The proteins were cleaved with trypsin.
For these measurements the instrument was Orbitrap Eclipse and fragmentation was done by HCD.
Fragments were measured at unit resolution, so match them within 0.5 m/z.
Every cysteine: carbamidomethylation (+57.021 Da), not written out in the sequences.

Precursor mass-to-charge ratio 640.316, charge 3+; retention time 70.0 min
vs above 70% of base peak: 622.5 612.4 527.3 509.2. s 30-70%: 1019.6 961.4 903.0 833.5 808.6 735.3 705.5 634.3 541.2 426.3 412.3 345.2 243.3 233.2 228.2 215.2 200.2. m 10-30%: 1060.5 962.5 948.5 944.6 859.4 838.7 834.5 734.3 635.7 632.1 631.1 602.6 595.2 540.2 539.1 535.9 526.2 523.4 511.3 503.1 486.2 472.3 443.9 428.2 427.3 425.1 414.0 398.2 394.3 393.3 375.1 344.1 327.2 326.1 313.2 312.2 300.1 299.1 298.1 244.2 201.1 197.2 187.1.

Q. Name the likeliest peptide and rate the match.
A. {"NITGTDEQVQQAMQSLR": "very strong, 99%"}

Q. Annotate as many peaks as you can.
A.
* 375.1 = y3
* 634.3 = y5
* 705.5 = y6
* 833.5 = y7
* 961.4 = y8
* 1060.5 = y9
* 595.2 = y10++
* 903.0 = y16++
* 228.2 = b2
* 859.4 = b8
* 486.2 = y4-NH3
* 312.2 = b3-NH3
* 200.2 = a2
* 834.5 = y7 isotope
* 962.5 = y8 isotope

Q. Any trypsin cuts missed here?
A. Missed sites: 0.

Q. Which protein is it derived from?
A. Pseudouridylate synthase 7 homolog (Pus7, Q91VU7), residues 350 to 366.